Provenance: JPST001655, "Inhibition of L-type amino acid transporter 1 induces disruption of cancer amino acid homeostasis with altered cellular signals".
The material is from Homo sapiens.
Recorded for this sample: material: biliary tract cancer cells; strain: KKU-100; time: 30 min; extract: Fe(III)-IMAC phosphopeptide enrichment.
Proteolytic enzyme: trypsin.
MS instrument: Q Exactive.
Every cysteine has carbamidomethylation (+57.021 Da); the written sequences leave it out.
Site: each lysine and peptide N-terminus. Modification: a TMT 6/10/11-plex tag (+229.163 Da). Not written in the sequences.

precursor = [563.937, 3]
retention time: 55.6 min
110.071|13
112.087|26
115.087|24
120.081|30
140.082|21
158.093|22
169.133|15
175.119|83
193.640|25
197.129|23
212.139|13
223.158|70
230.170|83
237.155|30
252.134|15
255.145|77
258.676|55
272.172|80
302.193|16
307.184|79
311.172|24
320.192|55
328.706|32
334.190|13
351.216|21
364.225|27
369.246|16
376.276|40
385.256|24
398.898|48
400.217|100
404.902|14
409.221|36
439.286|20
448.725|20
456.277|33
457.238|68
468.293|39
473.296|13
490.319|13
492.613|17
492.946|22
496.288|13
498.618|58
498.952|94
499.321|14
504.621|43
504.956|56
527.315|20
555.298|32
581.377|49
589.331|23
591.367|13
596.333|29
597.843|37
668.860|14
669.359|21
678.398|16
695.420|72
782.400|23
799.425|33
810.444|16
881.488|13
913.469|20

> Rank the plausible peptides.
RSAS[Phospho]ADNLT[Phospho]LPR (prob. 99%)

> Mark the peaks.
mz,ion
112.087,imm. R-NH3
158.093,y1-NH3
175.119,y1
193.640,b1 2+
230.170,tag ion
237.155,b2 2+
255.145,y2-NH3
272.172,y2
307.184,b4-H3PO4 2+
385.256,y3
400.217,b6-H3PO4 2+
456.277,b2-NH3
457.238,b7-H3PO4 2+
468.293,y4-H3PO4
527.315,b3-NH3
581.377,y5-H3PO4
695.420,y6-H3PO4
799.425,b6-H3PO4
810.444,y7-H3PO4
881.488,y8-H3PO4
913.469,b7-H3PO4

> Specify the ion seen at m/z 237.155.
The peak at m/z 237.155 is b2 2+: the first 2 residues (RS), charge 2+.

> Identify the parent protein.
Cyclin-Y (CCNY, Q8ND76), residues 323 to 334.

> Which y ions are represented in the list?
y1, y2 and y3.

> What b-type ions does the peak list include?
b1 and b2.